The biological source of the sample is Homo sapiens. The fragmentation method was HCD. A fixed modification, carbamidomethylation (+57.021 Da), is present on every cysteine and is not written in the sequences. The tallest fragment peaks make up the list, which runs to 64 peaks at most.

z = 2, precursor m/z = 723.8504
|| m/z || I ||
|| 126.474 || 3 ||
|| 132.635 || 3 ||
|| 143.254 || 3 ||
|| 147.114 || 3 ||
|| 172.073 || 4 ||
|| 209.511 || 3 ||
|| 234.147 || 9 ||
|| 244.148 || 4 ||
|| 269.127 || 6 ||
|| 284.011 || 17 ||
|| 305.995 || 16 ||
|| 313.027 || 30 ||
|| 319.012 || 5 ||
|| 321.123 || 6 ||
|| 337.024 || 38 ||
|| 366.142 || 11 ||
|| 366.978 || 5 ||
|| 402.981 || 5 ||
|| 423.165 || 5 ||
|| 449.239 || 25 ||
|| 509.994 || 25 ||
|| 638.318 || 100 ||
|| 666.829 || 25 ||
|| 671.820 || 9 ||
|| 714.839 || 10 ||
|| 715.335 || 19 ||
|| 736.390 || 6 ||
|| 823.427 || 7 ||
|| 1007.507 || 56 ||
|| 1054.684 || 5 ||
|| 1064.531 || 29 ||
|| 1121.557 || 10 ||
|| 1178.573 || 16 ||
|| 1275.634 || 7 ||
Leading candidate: NGPGGGPSSSSIGSASK (prob. 99%)
Modifications: none
Formula: C57H95N19O25
Calculated mass: 1445.6746 Da
Residues whose order the peaks leave open: P7-S8, S10-I12, G13-A15
Peak identities: y1 147.11; b2 172.07; y2 234.15; b3 269.13; b5-NH3 366.14; b6-NH3 423.17; y5 449.24; y15++ 638.32; y16++ 666.83; prec-H2O++ 714.84; prec-NH3++ 715.34; y8 736.39; y9 823.43; y11 1007.51; y12 1064.53; y13 1121.56; y14 1178.57; y15 1275.63